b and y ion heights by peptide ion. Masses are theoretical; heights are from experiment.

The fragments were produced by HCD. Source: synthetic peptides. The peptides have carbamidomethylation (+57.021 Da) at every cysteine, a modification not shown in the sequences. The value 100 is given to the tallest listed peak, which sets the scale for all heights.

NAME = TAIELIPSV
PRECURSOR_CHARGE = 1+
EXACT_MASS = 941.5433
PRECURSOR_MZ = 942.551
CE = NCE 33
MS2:
173.092; 13.0 b2
205.118; 3.0 y2
286.176; 25.0 b3
302.171; 28.0 y3
415.219; 100.0 b4
528.303; 54.0 b5
641.387; 5.0 b6

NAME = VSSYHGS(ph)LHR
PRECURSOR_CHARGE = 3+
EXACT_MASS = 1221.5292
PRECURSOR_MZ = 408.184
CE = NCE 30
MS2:
175.119; 100.0 y1
187.108; 33.0 b2
312.178; 23.0 y2
393.674; 93.0 y6(2+)
425.262; 24.0 y3
518.722; 28.0 y8(2+)
562.238; 81.0 y9(2+)
592.260; 15.0 y4
649.282; 26.0 y5
786.341; 15.0 y6

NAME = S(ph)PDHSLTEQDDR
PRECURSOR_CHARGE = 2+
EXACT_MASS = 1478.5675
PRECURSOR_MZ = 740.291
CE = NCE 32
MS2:
175.119; 18.0 y1
265.058; 2.0 b2
290.146; 47.0 y2
380.085; 1.0 b3
405.173; 3.0 y3
517.144; 5.0 b4
533.231; 10.0 y4
550.752; 100.0 y9(2+)
604.176; 2.0 b5
608.265; 7.0 y10(2+)
656.792; 27.0 y11(2+)
662.274; 9.0 y5
717.260; 2.0 b6
763.322; 28.0 y6
876.406; 33.0 y7
963.438; 55.0 y8
1100.497; 32.0 y9
1190.436; 3.0 b10
1215.524; 3.0 y10

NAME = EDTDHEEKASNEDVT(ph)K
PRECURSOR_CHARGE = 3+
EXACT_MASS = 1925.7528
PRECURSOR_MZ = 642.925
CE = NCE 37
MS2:
147.113; 99.0 y1
245.077; 96.0 b2
727.253; 57.0 b6
750.790; 65.0 b13(2+)
856.296; 100.0 b7

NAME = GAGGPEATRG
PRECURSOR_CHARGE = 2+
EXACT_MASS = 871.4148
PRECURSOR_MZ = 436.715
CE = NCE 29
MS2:
129.066; 17.0 b2
186.087; 9.0 b3
243.109; 9.0 b4
315.664; 100.0 y6(2+)
333.188; 4.0 y3
344.175; 15.0 y7(2+)
372.685; 8.0 y8(2+)
399.199; 1.0 b9(2+)
404.225; 25.0 y4
408.204; 2.0 y9(2+)
533.268; 17.0 y5
630.321; 44.0 y6
687.342; 16.0 y7
744.363; 36.0 y8

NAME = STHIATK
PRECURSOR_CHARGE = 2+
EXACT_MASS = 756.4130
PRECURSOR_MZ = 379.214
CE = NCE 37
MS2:
147.113; 84.0 y1
189.087; 10.0 b2
248.160; 62.0 y2
285.174; 33.0 y5(2+)
319.198; 61.0 y3
326.146; 100.0 b3
335.698; 5.0 y6(2+)
432.282; 38.0 y4
439.230; 25.0 b4
510.267; 7.0 b5
569.341; 13.0 y5

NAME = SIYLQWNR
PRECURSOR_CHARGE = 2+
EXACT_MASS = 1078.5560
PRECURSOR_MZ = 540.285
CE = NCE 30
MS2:
175.119; 5.0 y1
201.123; 26.0 b2
289.162; 5.0 y2
302.154; 3.0 y4(2+)
358.696; 2.0 y5(2+)
364.187; 19.0 b3
440.227; 5.0 y6(2+)
475.241; 26.0 y3
477.271; 2.0 b4
603.300; 56.0 y4
716.384; 44.0 y5
879.447; 100.0 y6